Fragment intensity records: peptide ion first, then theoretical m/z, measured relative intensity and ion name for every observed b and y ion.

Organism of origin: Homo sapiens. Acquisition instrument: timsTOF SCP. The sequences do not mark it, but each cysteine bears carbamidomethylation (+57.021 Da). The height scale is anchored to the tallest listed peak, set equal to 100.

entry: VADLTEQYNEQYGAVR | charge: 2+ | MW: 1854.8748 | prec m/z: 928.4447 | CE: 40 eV
274.187 Th, 100 <y2>
286.140 Th, 82 <b3>
402.246 Th, 71 <y4>
500.271 Th, 85 <b5>
565.309 Th, 90 <y5>
757.373 Th, 50 <b7>
920.436 Th, 90 <b8>
1099.517 Th, 60 <y9>

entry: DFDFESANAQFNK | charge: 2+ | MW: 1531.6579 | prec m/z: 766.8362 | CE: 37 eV
261.156 Th, 50 <y2>
263.103 Th, 3 <b2>
378.130 Th, 88 <b3>
408.224 Th, 55 <y3>
525.198 Th, 32 <b4>
536.283 Th, 43 <y4>
607.320 Th, 17 <y5>
654.241 Th, 23 <b5>
721.363 Th, 58 <y6>
741.273 Th, 25 <b6>
792.400 Th, 30 <y7>
812.310 Th, 12 <b7>
879.432 Th, 100 <y8>
926.353 Th, 30 <b8>
997.390 Th, 20 <b9>
1008.474 Th, 21 <y9>
1125.448 Th, 19 <b10>
1155.543 Th, 16 <y10>
1270.570 Th, 33 <y11>

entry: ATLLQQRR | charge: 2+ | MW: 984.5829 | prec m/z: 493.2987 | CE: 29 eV
286.176 Th, 100 <b3>
527.319 Th, 59 <b5>
587.337 Th, 91 <y4>
655.377 Th, 86 <b6>
700.421 Th, 54 <y5>
811.478 Th, 51 <b7>
813.505 Th, 83 <y6>

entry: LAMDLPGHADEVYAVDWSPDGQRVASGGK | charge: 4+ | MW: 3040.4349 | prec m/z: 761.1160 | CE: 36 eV
316.169 Th, 64 <b3>
431.196 Th, 50 <b4>
487.754 Th, 100 <y10^2>
518.293 Th, 46 <y6>
536.281 Th, 63 <y11^2>
579.797 Th, 81 <y12^2>
672.836 Th, 93 <y13^2>
730.350 Th, 21 <y14^2>
779.884 Th, 96 <y15^2>
896.934 Th, 85 <y17^2>
942.435 Th, 48 <b17^2>
1068.503 Th, 53 <y20^2>
1150.520 Th, 17 <b11>
1158.586 Th, 63 <y12>
1172.551 Th, 59 <y22^2>
1249.588 Th, 55 <b12>
1249.588 Th, 72 <y24^2>

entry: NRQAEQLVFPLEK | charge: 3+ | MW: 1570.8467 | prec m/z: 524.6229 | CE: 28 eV
235.627 Th, 44 <b4^2>
243.650 Th, 58 <y4^2>
271.151 Th, 54 <b2>
276.155 Th, 69 <y2>
300.148 Th, 100 <b5^2>
317.184 Th, 19 <y5^2>
364.178 Th, 88 <b6^2>
389.239 Th, 67 <y3>
399.210 Th, 41 <b3>
420.720 Th, 67 <b7^2>
470.247 Th, 68 <b4>
470.254 Th, 49 <b8^2>
486.292 Th, 68 <y4>
487.289 Th, 51 <y8^2>
599.290 Th, 86 <b5>
633.361 Th, 89 <y5>
727.348 Th, 57 <b6>
729.409 Th, 48 <y12^2>
732.429 Th, 67 <y6>
840.432 Th, 59 <b7>
845.513 Th, 46 <y7>
939.501 Th, 16 <b8>
973.572 Th, 29 <y8>
1086.569 Th, 43 <b9>

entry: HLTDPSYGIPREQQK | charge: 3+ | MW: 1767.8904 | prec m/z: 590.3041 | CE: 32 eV
251.150 Th, 31 <b2>
352.198 Th, 28 <b3>
393.217 Th, 37 <y6^2>
403.230 Th, 21 <y3>
436.201 Th, 18 <b8^2>
449.759 Th, 30 <y7^2>
467.225 Th, 65 <b4>
478.270 Th, 24 <y8^2>
559.801 Th, 44 <y9^2>
564.278 Th, 20 <b5>
603.317 Th, 22 <y10^2>
619.320 Th, 26 <b11^2>
651.310 Th, 45 <b6>
651.844 Th, 100 <y11^2>
683.841 Th, 11 <b12^2>
688.374 Th, 13 <y5>
709.357 Th, 9 <y12^2>
747.870 Th, 16 <b13^2>
759.881 Th, 44 <y13^2>
785.426 Th, 88 <y6>
814.373 Th, 11 <b7>
816.423 Th, 31 <y14^2>
871.394 Th, 22 <b8>
898.510 Th, 25 <y7>
955.532 Th, 32 <y8>
984.479 Th, 19 <b9>
1118.595 Th, 11 <y9>
1205.627 Th, 15 <y10>

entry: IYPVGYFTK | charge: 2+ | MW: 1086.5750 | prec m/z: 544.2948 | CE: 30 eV
248.160 Th, 57 <y2>
277.155 Th, 80 <b2>
395.229 Th, 100 <y3>
558.292 Th, 32 <y4>
615.314 Th, 81 <y5>
714.382 Th, 97 <y6>
811.435 Th, 99 <y7>